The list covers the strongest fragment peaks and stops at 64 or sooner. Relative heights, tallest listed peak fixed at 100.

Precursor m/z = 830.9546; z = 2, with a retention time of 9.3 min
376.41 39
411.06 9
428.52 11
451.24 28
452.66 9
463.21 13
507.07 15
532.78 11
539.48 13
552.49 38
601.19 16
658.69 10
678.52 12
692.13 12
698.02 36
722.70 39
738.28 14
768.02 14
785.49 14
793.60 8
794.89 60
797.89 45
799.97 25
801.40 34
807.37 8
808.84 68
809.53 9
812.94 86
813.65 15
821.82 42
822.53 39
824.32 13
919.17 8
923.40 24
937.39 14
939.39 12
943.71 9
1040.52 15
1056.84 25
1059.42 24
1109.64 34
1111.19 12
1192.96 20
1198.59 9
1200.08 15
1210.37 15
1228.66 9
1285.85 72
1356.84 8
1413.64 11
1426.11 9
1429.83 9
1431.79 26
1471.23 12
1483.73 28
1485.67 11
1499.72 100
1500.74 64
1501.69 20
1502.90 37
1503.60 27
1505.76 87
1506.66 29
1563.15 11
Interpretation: [TMTpro]-ASGTTSNGETK[TMTpro]
Confidence: 99%
Elemental formula: C56[13C]14H119N15[15N]4O26
Monoisotopic mass: 1659.8925 Da
Error: +1.3 ppm
Explained intensity: 23%
Protein: Sodium- and chloride-dependent GABA transporter 2 (Slc6a13, P31649)
Measured neutral mass: 1659.895 Da
Ion assignments: 376.41 is b1, 451.24 is y1, 463.21 is b2, 552.49 is y2, 722.70 is b5, 809.53 is b6, 821.82 is precursor-H2O++, 923.40 is b7, 939.39 is y6, 1040.52 is y7, 1109.64 is b9, 1198.59 is y9, 1285.85 is y10

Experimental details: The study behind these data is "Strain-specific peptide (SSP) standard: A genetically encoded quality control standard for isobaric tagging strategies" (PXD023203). The analysed material came from Mus musculus. Recorded for this sample: material: liver; mixed channels: liver from 8 mouse strains (129S1/SvImJ, A/J, C57BL/6J, CAST/EiJ, NOD/ShiLtJ, NZO/HlLtJ, PWK/PhJ, WSB/EiJ). The proteins underwent trypsin digestion. Mass spectrometer: Orbitrap Eclipse. Fragmentation method: CID. Fragment masses are of low resolution, good to about 0.5 m/z.